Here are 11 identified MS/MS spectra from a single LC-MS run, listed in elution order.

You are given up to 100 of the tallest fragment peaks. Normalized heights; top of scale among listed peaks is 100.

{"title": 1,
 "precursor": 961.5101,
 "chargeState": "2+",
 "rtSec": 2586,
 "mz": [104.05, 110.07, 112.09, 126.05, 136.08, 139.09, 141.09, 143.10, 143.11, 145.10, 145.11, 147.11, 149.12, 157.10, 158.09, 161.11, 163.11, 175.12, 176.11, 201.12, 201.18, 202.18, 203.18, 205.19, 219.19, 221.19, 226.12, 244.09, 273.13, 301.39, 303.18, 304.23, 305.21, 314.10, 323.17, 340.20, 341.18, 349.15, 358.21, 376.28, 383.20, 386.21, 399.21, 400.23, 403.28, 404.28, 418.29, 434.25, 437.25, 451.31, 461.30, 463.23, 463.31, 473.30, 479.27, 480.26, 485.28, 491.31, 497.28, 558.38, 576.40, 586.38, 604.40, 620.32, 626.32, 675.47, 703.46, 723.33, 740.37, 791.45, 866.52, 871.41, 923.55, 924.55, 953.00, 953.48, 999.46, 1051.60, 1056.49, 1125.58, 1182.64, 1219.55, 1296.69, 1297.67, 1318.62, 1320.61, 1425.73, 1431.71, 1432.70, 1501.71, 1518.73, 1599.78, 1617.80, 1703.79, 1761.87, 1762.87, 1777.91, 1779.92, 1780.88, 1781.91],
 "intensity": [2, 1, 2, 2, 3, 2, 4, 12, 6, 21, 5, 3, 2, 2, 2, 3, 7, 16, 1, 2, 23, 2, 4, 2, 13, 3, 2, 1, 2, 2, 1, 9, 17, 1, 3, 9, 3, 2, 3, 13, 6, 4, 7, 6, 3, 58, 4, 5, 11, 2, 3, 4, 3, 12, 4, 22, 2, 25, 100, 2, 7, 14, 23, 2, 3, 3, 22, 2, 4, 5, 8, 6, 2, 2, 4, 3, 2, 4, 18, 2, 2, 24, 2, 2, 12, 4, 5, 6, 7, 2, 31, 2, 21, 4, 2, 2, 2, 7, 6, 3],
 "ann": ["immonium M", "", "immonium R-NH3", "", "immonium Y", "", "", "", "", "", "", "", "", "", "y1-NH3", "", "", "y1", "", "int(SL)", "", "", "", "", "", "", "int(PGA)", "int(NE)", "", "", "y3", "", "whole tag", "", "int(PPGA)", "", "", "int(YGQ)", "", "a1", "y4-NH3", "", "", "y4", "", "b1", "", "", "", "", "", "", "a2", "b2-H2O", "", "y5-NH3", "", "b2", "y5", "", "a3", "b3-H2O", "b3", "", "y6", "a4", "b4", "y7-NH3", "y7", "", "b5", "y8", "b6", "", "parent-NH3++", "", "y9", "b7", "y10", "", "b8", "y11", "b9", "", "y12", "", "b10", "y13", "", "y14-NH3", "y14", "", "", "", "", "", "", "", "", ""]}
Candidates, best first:
1) [iTRAQ8plex]-VSLVYGQMNEPPGAR - 99%
Modifications: an iTRAQ 8-plex tag on the N-terminus | Explained intensity: 65%

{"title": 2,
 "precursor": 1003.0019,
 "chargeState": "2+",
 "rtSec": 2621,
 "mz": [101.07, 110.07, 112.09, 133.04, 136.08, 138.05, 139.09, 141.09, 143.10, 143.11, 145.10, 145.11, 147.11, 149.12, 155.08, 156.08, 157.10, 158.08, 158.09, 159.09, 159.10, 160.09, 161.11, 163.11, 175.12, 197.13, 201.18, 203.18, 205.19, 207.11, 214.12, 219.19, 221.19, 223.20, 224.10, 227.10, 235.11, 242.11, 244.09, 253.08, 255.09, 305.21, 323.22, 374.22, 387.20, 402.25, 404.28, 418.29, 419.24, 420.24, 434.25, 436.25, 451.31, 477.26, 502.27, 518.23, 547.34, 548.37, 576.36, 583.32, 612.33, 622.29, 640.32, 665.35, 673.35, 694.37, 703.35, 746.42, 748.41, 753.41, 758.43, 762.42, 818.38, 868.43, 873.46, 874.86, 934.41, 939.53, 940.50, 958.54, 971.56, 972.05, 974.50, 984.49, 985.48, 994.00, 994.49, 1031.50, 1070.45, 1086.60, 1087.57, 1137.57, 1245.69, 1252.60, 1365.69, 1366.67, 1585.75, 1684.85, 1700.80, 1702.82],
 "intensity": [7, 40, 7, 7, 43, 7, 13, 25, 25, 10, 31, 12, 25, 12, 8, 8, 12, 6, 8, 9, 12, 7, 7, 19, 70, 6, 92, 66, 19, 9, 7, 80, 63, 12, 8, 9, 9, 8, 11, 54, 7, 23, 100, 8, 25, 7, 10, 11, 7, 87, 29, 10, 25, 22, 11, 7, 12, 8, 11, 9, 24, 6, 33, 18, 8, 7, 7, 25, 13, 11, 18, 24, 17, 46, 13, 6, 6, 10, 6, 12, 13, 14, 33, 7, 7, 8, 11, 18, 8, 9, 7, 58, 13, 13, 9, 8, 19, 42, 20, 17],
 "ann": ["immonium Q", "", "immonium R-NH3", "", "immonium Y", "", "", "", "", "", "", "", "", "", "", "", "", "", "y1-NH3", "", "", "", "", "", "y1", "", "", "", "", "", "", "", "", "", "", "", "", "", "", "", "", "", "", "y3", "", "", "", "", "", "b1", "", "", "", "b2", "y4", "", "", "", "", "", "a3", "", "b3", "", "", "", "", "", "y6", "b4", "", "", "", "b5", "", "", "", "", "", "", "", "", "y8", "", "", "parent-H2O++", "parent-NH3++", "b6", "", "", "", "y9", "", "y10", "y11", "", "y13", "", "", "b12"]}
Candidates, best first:
1) [iTRAQ8plex]-DGYIDYPEFVQAQR - 99%
Modifications: an iTRAQ 8-plex tag on the N-terminus | Explained intensity: 29%

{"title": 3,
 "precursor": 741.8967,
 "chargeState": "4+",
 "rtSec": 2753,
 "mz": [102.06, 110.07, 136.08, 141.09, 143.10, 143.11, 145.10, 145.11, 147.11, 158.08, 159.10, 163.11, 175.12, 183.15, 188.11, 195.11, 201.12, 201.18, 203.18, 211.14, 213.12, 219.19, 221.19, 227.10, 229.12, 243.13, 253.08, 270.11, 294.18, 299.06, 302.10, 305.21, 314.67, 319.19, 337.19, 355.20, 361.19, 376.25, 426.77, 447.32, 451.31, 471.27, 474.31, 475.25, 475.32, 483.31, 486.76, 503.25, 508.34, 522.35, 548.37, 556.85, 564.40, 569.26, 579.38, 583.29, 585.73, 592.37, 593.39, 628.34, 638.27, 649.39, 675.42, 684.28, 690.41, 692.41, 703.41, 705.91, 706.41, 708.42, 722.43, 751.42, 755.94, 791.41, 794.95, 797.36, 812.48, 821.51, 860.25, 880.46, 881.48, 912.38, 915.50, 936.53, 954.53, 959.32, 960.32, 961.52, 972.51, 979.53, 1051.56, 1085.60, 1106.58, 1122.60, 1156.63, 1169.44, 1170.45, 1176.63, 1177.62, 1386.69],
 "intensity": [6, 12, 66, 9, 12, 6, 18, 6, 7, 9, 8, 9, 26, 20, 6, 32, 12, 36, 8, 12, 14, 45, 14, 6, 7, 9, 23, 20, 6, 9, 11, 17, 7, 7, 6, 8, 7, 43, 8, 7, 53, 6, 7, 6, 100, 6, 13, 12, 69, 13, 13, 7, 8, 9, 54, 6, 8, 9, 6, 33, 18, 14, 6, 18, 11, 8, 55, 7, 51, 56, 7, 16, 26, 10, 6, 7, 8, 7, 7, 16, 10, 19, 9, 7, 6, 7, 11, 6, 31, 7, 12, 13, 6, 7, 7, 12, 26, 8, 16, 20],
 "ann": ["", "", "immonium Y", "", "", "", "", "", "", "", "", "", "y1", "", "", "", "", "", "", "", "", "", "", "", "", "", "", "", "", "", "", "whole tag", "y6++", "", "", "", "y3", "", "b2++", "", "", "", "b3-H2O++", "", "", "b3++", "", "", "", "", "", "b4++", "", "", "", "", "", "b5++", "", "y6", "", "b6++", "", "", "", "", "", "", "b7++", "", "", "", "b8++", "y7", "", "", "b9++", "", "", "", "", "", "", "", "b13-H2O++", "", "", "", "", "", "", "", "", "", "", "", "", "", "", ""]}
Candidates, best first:
1) [iTRAQ8plex]-K[iTRAQ8plex]DLFANNVLSGGTTM[Oxidation]YPGIADR - 99%
Modifications: an iTRAQ 8-plex tag on the N-terminus, an iTRAQ 8-plex tag on K1 and oxidation on M15 | Explained intensity: 19%

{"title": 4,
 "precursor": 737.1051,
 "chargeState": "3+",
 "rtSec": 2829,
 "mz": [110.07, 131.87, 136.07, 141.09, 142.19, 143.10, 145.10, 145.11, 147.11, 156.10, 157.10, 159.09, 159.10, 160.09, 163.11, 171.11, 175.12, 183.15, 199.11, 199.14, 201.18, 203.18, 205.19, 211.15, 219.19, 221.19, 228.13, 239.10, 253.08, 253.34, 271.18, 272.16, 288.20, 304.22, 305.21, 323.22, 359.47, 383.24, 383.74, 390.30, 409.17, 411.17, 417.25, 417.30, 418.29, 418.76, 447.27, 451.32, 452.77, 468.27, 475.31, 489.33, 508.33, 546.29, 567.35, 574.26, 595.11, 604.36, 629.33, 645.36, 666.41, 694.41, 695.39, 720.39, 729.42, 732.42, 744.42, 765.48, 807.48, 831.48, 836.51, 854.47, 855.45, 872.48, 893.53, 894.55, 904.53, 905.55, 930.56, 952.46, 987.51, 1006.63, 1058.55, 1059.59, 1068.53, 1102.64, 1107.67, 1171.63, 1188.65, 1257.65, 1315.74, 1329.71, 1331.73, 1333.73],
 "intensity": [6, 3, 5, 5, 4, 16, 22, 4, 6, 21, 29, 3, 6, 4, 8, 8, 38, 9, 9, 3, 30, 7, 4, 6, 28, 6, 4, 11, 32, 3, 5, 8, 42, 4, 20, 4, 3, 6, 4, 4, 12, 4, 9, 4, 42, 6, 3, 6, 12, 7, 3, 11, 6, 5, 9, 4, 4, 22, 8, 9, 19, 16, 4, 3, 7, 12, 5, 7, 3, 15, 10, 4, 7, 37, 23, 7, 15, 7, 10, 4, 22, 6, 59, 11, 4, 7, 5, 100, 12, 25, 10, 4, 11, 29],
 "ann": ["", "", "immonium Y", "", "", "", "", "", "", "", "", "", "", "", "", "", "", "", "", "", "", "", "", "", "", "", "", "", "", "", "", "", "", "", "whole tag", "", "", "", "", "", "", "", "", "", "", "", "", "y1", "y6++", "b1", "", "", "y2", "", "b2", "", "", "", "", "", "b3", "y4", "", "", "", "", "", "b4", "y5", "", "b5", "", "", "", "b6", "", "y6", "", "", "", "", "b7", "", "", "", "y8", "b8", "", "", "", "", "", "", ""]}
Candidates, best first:
1) [iTRAQ8plex]-YVVVAGITPTPLGEGK[iTRAQ8plex] - 90%
Modifications: an iTRAQ 8-plex tag on the N-terminus and an iTRAQ 8-plex tag on K16 | Explained intensity: 15%

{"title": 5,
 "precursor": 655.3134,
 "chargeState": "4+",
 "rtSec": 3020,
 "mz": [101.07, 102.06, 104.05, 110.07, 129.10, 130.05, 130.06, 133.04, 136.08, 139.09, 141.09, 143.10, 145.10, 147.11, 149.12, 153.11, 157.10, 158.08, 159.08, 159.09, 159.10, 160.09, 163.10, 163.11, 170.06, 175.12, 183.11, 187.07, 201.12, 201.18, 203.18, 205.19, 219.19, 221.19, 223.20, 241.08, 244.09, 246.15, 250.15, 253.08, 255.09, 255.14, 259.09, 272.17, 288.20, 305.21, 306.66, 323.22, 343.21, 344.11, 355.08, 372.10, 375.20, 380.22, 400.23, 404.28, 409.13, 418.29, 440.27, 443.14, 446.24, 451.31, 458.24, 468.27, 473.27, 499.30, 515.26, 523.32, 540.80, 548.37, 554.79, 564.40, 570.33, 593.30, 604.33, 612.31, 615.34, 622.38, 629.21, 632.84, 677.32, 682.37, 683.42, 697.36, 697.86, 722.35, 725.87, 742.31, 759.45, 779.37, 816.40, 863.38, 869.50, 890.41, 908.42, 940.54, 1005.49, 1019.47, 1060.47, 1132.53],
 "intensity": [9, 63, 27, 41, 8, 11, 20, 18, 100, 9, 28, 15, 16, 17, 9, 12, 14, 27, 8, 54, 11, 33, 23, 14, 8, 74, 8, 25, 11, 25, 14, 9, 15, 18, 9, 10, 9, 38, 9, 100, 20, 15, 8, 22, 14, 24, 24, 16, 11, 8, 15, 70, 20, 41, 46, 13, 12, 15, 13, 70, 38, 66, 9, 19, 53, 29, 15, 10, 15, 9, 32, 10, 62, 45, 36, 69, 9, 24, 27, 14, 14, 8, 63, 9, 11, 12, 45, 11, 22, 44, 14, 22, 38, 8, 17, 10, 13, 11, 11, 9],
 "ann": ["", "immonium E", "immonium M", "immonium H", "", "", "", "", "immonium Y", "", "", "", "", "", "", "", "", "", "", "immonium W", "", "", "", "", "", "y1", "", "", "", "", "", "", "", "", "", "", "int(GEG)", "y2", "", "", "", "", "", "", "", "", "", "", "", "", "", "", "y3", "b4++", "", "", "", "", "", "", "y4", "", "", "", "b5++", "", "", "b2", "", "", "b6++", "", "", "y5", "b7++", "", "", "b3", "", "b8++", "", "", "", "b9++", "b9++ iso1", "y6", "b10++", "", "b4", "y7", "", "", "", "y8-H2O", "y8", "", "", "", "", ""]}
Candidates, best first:
1) [iTRAQ8plex]-AFVHWYVGEGMEEGEFAEAR - 99%
Modifications: an iTRAQ 8-plex tag on the N-terminus | Explained intensity: 36%

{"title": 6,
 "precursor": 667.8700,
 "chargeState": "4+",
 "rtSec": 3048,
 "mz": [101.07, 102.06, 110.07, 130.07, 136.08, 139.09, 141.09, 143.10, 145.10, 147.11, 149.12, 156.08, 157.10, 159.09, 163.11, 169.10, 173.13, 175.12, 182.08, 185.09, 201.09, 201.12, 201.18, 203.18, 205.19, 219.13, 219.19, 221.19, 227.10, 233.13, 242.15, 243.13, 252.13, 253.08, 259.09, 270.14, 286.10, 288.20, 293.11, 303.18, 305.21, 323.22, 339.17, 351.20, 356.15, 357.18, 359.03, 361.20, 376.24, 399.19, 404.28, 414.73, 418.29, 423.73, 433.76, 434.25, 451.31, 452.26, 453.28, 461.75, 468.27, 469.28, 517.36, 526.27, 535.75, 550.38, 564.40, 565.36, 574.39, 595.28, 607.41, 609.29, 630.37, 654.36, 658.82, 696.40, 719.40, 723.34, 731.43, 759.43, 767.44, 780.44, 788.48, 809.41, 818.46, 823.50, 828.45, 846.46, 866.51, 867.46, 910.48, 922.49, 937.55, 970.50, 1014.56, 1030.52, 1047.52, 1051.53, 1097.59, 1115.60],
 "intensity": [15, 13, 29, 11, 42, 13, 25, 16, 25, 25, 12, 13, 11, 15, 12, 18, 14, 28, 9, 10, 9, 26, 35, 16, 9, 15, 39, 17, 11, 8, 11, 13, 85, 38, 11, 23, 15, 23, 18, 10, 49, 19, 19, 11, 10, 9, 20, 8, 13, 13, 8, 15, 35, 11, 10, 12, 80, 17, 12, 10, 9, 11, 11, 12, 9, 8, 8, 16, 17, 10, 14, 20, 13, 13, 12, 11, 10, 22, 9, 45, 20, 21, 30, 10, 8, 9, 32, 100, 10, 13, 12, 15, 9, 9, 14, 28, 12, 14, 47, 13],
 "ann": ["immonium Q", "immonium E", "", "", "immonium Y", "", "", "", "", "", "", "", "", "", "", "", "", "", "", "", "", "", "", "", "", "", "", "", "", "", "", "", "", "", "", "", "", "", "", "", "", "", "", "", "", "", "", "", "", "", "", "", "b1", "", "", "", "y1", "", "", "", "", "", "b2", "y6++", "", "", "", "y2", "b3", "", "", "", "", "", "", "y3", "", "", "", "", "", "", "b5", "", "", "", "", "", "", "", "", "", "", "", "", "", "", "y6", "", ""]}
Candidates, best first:
1) [iTRAQ8plex]-IVGVDPYGSILAQPEEMNK[iTRAQ8plex] - 90%
Modifications: an iTRAQ 8-plex tag on the N-terminus and an iTRAQ 8-plex tag on K19 | Explained intensity: 16%

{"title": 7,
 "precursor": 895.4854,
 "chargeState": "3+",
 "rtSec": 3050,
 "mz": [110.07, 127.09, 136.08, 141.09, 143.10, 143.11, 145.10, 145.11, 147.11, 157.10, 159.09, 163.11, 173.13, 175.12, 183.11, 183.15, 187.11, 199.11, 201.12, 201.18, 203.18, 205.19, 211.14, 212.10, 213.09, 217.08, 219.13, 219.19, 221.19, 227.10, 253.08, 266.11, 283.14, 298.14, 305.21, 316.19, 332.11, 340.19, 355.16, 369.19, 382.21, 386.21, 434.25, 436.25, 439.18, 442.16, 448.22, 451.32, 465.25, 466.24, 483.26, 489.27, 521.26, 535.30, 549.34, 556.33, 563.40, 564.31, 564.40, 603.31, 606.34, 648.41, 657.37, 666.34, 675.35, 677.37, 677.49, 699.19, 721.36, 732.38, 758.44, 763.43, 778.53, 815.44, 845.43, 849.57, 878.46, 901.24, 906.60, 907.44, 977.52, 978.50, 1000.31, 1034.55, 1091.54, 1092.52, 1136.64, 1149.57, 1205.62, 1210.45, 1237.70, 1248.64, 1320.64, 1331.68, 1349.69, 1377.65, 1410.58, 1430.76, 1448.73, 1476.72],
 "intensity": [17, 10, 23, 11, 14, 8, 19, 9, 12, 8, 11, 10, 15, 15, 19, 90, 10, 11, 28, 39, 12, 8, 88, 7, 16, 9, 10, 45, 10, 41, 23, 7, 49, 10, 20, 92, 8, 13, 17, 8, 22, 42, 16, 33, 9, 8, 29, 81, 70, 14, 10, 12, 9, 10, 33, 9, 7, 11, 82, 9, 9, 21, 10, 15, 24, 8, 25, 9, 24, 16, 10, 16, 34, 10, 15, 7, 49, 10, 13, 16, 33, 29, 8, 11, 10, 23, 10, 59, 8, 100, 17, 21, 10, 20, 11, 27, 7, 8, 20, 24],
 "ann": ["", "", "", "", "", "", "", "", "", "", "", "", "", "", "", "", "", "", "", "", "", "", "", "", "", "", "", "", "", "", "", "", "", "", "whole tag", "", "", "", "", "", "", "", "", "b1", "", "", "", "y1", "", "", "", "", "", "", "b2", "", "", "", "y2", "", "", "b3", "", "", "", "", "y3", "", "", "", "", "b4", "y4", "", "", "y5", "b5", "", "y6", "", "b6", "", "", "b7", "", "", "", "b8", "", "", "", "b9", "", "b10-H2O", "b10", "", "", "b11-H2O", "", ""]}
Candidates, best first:
1) [iTRAQ8plex]-MIVDDVGDVTVTNDGATILK[iTRAQ8plex] - 99%
Modifications: an iTRAQ 8-plex tag on the N-terminus and an iTRAQ 8-plex tag on K20 | Explained intensity: 26%

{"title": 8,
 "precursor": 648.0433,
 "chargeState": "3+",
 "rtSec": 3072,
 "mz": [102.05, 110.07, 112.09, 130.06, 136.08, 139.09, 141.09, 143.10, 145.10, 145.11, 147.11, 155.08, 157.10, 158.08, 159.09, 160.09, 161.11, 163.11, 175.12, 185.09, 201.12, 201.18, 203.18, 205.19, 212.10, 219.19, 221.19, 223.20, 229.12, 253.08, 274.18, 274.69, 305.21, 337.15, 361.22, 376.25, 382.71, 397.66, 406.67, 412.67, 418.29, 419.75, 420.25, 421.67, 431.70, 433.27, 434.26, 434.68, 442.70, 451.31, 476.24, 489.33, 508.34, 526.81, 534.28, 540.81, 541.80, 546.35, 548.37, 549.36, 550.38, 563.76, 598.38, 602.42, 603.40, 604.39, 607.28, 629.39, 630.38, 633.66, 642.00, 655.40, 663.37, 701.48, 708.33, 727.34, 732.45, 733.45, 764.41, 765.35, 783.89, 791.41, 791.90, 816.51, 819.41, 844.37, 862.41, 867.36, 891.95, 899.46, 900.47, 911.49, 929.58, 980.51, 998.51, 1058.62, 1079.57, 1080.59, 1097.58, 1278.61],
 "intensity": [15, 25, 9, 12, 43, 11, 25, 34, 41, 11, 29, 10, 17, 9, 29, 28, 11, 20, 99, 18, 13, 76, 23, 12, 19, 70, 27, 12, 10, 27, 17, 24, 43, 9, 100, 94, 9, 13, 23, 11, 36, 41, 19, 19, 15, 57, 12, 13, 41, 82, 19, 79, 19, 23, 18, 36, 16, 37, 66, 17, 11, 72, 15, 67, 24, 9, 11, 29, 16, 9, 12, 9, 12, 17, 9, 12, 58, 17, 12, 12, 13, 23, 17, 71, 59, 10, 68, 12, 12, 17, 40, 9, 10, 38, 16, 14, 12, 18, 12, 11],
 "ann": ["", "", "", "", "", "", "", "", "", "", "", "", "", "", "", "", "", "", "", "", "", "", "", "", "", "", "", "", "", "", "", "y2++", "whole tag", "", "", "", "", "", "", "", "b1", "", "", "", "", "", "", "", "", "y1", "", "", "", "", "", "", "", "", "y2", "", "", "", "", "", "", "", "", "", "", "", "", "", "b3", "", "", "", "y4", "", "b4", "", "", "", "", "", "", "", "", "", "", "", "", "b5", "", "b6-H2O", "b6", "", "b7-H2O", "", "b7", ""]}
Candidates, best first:
1) [iTRAQ8plex]-IMNTFSVIPSPK[iTRAQ8plex] - 90%
Modifications: an iTRAQ 8-plex tag on the N-terminus and an iTRAQ 8-plex tag on K12 | Explained intensity: 15%

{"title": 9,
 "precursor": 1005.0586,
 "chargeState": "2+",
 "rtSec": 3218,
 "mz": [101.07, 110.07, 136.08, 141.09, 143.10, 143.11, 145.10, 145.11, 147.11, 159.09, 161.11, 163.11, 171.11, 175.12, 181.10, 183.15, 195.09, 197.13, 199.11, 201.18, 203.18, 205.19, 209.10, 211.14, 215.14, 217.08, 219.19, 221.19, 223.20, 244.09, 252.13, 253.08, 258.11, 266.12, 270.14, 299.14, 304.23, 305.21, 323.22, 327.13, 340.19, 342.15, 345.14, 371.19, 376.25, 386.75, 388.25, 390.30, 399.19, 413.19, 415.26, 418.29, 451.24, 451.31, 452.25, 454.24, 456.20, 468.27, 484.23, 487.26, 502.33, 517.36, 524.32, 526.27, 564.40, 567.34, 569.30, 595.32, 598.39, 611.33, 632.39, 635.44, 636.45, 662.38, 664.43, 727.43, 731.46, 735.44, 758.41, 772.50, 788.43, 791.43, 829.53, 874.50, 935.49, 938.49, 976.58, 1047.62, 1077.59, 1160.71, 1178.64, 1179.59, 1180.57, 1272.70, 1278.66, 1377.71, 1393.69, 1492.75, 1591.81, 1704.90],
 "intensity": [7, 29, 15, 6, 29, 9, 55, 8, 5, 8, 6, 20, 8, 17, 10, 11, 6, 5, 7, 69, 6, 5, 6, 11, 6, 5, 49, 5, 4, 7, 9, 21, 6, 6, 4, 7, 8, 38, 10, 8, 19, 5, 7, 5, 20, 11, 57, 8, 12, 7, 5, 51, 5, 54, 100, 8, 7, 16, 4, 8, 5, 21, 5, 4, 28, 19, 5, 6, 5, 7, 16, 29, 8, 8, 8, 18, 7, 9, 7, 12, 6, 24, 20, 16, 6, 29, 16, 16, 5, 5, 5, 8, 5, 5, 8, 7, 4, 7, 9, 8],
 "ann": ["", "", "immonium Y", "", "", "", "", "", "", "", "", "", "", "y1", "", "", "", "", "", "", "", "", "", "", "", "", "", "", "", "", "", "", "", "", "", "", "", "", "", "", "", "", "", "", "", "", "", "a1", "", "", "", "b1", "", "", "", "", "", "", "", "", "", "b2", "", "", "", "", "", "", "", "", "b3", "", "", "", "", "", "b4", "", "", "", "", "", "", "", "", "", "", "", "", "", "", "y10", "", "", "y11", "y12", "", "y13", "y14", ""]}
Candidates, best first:
1) [iTRAQ8plex]-IVDVVYNASNNELVR - 90%
Modifications: an iTRAQ 8-plex tag on the N-terminus | Explained intensity: 13%
Looks chimeric with: [iTRAQ8plex]-M[Oxidation]PLEFPTAEGLTDQLAFGHALK[iTRAQ8plex] [z=3] - 451.31 is y1; 564.40 is y2; 635.44 is y3; 662.38 is b3; 772.50 is y4; 791.43 is b4; 938.49 is b5; 976.58 is y6; 1047.62 is y7; 1160.71 is y8

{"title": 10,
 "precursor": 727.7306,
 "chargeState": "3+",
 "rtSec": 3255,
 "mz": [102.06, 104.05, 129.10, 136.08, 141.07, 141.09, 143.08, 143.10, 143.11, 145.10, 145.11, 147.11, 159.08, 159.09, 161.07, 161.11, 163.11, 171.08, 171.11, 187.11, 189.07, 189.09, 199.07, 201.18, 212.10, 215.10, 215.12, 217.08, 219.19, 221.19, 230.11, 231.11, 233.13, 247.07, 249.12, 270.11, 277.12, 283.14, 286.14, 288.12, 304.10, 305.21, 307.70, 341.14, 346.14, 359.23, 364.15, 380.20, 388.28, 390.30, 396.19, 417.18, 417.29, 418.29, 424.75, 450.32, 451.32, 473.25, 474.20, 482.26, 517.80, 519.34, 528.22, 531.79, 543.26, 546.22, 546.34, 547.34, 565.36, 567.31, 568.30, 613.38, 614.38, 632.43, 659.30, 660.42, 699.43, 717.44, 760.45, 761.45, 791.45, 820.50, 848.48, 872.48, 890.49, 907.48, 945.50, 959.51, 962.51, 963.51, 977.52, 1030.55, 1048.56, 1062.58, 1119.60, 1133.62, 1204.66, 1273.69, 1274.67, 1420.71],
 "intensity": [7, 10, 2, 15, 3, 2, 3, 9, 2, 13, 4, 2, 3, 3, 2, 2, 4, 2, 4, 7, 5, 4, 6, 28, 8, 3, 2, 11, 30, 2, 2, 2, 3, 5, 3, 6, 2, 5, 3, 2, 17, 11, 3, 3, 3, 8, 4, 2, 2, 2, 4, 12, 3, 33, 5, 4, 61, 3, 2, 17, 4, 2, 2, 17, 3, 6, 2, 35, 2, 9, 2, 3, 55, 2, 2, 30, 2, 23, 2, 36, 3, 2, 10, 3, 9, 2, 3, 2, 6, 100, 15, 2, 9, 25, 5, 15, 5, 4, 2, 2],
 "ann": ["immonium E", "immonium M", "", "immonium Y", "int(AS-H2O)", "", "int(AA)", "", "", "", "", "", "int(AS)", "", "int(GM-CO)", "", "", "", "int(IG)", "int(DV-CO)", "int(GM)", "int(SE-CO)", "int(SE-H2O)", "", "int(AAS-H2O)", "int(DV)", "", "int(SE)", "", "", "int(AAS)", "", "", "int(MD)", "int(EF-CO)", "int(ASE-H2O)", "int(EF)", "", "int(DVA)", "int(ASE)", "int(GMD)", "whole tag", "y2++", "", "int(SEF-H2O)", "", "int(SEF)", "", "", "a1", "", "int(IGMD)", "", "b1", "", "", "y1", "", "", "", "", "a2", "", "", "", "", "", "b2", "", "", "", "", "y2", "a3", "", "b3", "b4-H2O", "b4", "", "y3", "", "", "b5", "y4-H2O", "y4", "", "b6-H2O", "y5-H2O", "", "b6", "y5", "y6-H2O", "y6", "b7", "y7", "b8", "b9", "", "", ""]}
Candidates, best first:
1) [iTRAQ8plex]-IEIGMDVAASEFYK[iTRAQ8plex] - 99%
Modifications: an iTRAQ 8-plex tag on the N-terminus and an iTRAQ 8-plex tag on K14 | Explained intensity: 73%

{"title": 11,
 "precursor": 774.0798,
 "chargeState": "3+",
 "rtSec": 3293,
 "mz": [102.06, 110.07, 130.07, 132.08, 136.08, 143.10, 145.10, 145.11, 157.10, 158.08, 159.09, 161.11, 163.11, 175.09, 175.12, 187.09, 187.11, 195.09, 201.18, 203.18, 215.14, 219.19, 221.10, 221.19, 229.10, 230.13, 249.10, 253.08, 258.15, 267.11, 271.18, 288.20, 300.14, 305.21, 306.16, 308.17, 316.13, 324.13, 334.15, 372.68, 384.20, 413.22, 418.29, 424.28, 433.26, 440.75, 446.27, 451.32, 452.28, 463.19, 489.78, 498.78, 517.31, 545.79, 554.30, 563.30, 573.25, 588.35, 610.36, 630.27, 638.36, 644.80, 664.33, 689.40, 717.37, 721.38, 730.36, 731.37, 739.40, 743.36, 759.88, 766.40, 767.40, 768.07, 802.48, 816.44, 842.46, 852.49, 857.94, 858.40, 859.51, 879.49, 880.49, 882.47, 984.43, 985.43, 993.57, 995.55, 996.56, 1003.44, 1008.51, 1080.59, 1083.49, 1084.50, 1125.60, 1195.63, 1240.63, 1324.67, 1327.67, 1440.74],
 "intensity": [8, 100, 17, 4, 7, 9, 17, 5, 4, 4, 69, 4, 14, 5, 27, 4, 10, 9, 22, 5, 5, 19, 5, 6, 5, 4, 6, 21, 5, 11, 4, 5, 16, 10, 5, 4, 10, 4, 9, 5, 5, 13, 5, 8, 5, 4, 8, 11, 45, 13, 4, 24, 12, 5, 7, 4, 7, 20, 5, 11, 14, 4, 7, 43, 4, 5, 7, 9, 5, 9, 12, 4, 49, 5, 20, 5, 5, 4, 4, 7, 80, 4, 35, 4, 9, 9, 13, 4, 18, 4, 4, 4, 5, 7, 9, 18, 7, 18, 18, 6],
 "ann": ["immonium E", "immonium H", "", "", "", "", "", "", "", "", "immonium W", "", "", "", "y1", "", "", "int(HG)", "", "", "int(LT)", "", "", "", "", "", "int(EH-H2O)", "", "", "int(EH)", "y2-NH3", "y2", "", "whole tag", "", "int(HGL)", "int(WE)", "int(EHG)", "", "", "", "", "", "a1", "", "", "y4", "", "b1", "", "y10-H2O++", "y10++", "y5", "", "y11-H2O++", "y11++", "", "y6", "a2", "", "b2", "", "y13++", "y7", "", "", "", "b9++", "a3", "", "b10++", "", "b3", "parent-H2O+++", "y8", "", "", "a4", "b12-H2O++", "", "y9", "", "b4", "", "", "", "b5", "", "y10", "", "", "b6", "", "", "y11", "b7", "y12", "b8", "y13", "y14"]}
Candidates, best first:
1) [iTRAQ8plex]-FWEIISDEHGLTAAGTLR - 99%
Modifications: an iTRAQ 8-plex tag on the N-terminus | Explained intensity: 66%

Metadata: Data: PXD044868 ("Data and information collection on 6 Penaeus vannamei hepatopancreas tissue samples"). The analysed material came from Penaeus vannamei. Conditions of this sample: material: hepatopancreas; treatment: white spot syndrome virus infection; time: 12 h post infection. Proteins were digested with trypsin. Spectrometer: Q Exactive HF.